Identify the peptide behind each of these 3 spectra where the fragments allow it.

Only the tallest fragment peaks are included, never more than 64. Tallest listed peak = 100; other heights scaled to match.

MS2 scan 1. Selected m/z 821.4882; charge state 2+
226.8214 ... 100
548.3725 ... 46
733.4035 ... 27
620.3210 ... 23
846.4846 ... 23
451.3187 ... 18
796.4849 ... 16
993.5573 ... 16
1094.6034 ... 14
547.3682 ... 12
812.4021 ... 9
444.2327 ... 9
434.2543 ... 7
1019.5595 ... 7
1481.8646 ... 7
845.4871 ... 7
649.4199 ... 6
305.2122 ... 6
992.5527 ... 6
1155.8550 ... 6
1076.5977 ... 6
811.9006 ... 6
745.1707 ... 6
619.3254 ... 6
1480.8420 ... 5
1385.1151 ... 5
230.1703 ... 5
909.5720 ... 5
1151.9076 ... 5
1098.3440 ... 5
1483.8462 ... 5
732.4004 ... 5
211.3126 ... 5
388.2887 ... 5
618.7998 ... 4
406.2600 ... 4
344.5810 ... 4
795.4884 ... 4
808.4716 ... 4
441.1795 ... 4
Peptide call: (tmtpro)-EADLIFTPK(tmtpro)
Est. probability: 99%
Matched intensity: 47%; Source protein: Putative outer membrane protein (Bd3059, Q6MIT9); Protein positions: 89-97; Protein's organism: Bdellovibrio bacteriovorus; Stretches of unproven order: A2-D3
Peak labels:
226.8214 ... 100 <?>
548.3725 ... 46 <y2>
733.4035 ... 27 <b4>
620.3210 ... 23 <b3>
846.4846 ... 23 <b5>
451.3187 ... 18 <y1>
796.4849 ... 16 <y4>
993.5573 ... 16 <b6>
1094.6034 ... 14 <b7>
547.3682 ... 12 <?>
812.4021 ... 9 <?>
444.2327 ... 9 <?>
434.2543 ... 7 <b1>
1019.5595 ... 7 <?>
1481.8646 ... 7 <?>
845.4871 ... 7 <?>
649.4199 ... 6 <y3>
305.2122 ... 6 <whole tag>
992.5527 ... 6 <?>
1155.8550 ... 6 <?>
1076.5977 ... 6 <b7-H2O>
811.9006 ... 6 <?>
745.1707 ... 6 <?>
619.3254 ... 6 <?>
1480.8420 ... 5 <?>
1385.1151 ... 5 <?>
230.1703 ... 5 <?>
909.5720 ... 5 <y5>
1151.9076 ... 5 <?>
1098.3440 ... 5 <?>
1483.8462 ... 5 <?>
732.4004 ... 5 <?>
211.3126 ... 5 <?>
388.2887 ... 5 <?>
618.7998 ... 4 <?>
406.2600 ... 4 <a1>
344.5810 ... 4 <?>
795.4884 ... 4 <?>
808.4716 ... 4 <?>
441.1795 ... 4 <?>

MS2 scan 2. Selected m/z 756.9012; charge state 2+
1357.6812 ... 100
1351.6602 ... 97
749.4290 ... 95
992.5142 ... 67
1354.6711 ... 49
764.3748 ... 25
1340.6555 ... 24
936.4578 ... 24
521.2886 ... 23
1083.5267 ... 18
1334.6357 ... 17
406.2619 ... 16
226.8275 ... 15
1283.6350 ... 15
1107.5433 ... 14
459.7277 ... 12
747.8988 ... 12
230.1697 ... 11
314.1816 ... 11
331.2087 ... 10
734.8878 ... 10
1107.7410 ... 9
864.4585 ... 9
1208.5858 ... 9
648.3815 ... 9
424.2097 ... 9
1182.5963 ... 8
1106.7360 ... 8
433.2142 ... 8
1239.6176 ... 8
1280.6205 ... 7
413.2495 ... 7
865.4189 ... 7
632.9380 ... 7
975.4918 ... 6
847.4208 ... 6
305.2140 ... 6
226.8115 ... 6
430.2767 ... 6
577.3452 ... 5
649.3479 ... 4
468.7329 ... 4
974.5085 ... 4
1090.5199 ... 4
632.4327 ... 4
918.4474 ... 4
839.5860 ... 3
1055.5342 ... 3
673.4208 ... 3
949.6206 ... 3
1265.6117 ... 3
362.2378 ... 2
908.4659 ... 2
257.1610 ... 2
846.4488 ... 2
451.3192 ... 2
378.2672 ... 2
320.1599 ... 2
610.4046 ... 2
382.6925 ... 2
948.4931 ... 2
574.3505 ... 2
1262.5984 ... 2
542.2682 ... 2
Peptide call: (tmtpro)-TDQDTAFVGVR
Est. probability: 99%
Matched intensity: 48%; Source protein: Putative outer membrane protein (Bd3059, Q6MIT9); Protein positions: 376-386; Protein's organism: Bdellovibrio bacteriovorus; Stretches of unproven order: V10-R11
Peak labels:
1357.6812 ... 100 <?>
1351.6602 ... 97 <?>
749.4290 ... 95 <y7>
992.5142 ... 67 <y9>
1354.6711 ... 49 <?>
764.3748 ... 25 <b4>
1340.6555 ... 24 <?>
936.4578 ... 24 <b6>
521.2886 ... 23 <b2>
1083.5267 ... 18 <b7>
1334.6357 ... 17 <?>
406.2619 ... 16 <b1>
226.8275 ... 15 <?>
1283.6350 ... 15 <?>
1107.5433 ... 14 <y10>
459.7277 ... 12 <?>
747.8988 ... 12 <precursor-H2O^2>
230.1697 ... 11 <?>
314.1816 ... 11 <y3-NH3>
331.2087 ... 10 <y3>
734.8878 ... 10 <?>
1107.7410 ... 9 <?>
864.4585 ... 9 <y8>
1208.5858 ... 9 <?>
648.3815 ... 9 <y6>
424.2097 ... 9 <?>
1182.5963 ... 8 <b8>
1106.7360 ... 8 <?>
433.2142 ... 8 <?>
1239.6176 ... 8 <b9>
1280.6205 ... 7 <?>
413.2495 ... 7 <y4-NH3>
865.4189 ... 7 <b5>
632.9380 ... 7 <?>
975.4918 ... 6 <y9-NH3>
847.4208 ... 6 <?>
305.2140 ... 6 <whole tag>
226.8115 ... 6 <?>
430.2767 ... 6 <y4>
577.3452 ... 5 <y5>
649.3479 ... 4 <b3>
468.7329 ... 4 <?>
974.5085 ... 4 <y9-H2O>
1090.5199 ... 4 <y10-NH3>
632.4327 ... 4 <?>
918.4474 ... 4 <b6-H2O>
839.5860 ... 3 <?>
1055.5342 ... 3 <a7>
673.4208 ... 3 <?>
949.6206 ... 3 <?>
1265.6117 ... 3 <?>
362.2378 ... 2 <?>
908.4659 ... 2 <a6>
257.1610 ... 2 <y2-NH3>
846.4488 ... 2 <y8-H2O>
451.3192 ... 2 <?>
378.2672 ... 2 <a1>
320.1599 ... 2 <int. TAF>
610.4046 ... 2 <?>
382.6925 ... 2 <?>
948.4931 ... 2 <?>
574.3505 ... 2 <?>
1262.5984 ... 2 <?>
542.2682 ... 2 <?>

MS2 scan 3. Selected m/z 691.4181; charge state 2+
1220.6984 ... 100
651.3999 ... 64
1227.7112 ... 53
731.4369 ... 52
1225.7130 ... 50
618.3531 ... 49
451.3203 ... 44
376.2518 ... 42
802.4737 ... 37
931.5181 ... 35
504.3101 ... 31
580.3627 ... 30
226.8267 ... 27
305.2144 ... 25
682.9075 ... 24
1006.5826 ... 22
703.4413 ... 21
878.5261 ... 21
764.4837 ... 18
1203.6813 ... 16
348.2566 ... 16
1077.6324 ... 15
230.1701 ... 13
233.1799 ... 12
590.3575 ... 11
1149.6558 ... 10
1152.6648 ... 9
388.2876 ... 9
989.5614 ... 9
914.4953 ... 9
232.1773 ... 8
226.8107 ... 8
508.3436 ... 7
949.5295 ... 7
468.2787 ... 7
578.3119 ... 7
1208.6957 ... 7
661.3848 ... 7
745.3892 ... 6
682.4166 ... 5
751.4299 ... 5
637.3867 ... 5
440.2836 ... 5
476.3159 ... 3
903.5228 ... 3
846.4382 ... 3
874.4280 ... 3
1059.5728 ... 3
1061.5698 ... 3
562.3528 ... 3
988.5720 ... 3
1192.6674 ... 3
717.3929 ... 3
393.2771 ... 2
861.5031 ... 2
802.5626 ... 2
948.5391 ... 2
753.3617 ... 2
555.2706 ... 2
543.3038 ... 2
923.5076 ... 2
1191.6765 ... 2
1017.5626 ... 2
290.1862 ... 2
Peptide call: (tmtpro)-AQNIAEK(tmtpro)
Est. probability: 50%
Also possible: (tmtpro)-AQNLAEK(tmtpro) 50%
Peak labels (first sequence):
1220.6984 ... 100 <?>
651.3999 ... 64 <y3>
1227.7112 ... 53 <?>
731.4369 ... 52 <b4>
1225.7130 ... 50 <?>
618.3531 ... 49 <b3>
451.3203 ... 44 <y1>
376.2518 ... 42 <b1>
802.4737 ... 37 <b5>
931.5181 ... 35 <b6>
504.3101 ... 31 <b2>
580.3627 ... 30 <y2>
226.8267 ... 27 <?>
305.2144 ... 25 <whole tag>
682.9075 ... 24 <precursor-NH3^2>
1006.5826 ... 22 <y6>
703.4413 ... 21 <a4>
878.5261 ... 21 <y5>
764.4837 ... 18 <y4>
1203.6813 ... 16 <?>
348.2566 ... 16 <a1>
1077.6324 ... 15 <?>
230.1701 ... 13 <?>
233.1799 ... 12 <?>
590.3575 ... 11 <a3>
1149.6558 ... 10 <?>
1152.6648 ... 9 <?>
388.2876 ... 9 <?>
989.5614 ... 9 <y6-NH3>
914.4953 ... 9 <b6-NH3>
232.1773 ... 8 <?>
226.8107 ... 8 <?>
508.3436 ... 7 <?>
949.5295 ... 7 <?>
468.2787 ... 7 <?>
578.3119 ... 7 <?>
1208.6957 ... 7 <?>
661.3848 ... 7 <?>
745.3892 ... 6 <?>
682.4166 ... 5 <precursor-H2O^2>
751.4299 ... 5 <?>
637.3867 ... 5 <?>
440.2836 ... 5 <?>
476.3159 ... 3 <a2>
903.5228 ... 3 <a6>
846.4382 ... 3 <?>
874.4280 ... 3 <?>
1059.5728 ... 3 <?>
1061.5698 ... 3 <?>
562.3528 ... 3 <y2-H2O>
988.5720 ... 3 <y6-H2O>
1192.6674 ... 3 <?>
717.3929 ... 3 <?>
393.2771 ... 2 <?>
861.5031 ... 2 <y5-NH3>
802.5626 ... 2 <?>
948.5391 ... 2 <?>
753.3617 ... 2 <?>
555.2706 ... 2 <?>
543.3038 ... 2 <?>
923.5076 ... 2 <?>
1191.6765 ... 2 <?>
1017.5626 ... 2 <?>
290.1862 ... 2 <?>

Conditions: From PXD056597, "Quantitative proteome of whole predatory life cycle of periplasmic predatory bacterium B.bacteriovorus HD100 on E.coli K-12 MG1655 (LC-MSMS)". Origin (species): Bdellovibrio bacteriovorus HD100. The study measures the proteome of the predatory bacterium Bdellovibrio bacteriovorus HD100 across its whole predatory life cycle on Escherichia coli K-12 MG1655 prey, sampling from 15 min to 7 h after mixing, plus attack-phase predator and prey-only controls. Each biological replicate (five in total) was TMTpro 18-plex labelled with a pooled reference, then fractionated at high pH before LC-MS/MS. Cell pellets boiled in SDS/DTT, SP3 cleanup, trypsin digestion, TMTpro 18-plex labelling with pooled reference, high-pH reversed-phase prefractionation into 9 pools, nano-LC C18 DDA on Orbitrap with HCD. Digestion enzyme: trypsin. The instrument was Orbitrap Fusion Lumos.